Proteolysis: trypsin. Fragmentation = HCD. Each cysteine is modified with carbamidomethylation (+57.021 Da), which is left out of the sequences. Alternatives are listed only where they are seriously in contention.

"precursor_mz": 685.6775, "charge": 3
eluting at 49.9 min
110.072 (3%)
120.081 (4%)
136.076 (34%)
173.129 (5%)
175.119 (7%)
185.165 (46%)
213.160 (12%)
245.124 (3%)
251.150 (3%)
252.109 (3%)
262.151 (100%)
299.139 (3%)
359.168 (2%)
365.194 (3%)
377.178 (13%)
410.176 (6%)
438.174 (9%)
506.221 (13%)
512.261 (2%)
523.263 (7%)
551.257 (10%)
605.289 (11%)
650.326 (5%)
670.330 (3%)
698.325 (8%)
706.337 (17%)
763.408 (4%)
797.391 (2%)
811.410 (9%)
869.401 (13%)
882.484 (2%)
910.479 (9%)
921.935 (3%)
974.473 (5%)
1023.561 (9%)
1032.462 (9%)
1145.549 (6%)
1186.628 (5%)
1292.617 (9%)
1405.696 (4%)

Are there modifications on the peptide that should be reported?
Yes. To be listed: deamidation on N16.

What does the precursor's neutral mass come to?
Take the m/z, subtract 1.00728, multiply what remains by 3, and you get 2054.011 Da.

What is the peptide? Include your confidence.
LVGEGGHLFLYYTVEN[Deamidated]SR
How sure: firm, 99%

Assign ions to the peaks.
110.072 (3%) [imm. H]
120.081 (4%) [imm. F]
136.076 (34%) [imm. Y]
173.129 (5%) [unassigned]
175.119 (7%) [y1]
185.165 (46%) [a2]
213.160 (12%) [b2]
245.124 (3%) [y2-NH3]
251.150 (3%) [int HL]
252.109 (3%) [int GGH]
262.151 (100%) [y2]
299.139 (3%) [unassigned]
359.168 (2%) [y3-H2O]
365.194 (3%) [int GGHL]
377.178 (13%) [y3]
410.176 (6%) [unassigned]
438.174 (9%) [unassigned]
506.221 (13%) [y4]
512.261 (2%) [unassigned]
523.263 (7%) [unassigned]
551.257 (10%) [unassigned]
605.289 (11%) [y5]
650.326 (5%) [b7]
670.330 (3%) [unassigned]
698.325 (8%) [unassigned]
706.337 (17%) [y6]
763.408 (4%) [b8]
797.391 (2%) [unassigned]
811.410 (9%) [unassigned]
869.401 (13%) [y7]
882.484 (2%) [a9]
910.479 (9%) [b9]
921.935 (3%) [y16++]
974.473 (5%) [unassigned]
1023.561 (9%) [b10]
1032.462 (9%) [y8]
1145.549 (6%) [y9]
1186.628 (5%) [b11]
1292.617 (9%) [y10]
1405.696 (4%) [y11]

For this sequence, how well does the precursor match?
Computed m/z 685.6776, giving -0.1 ppm error.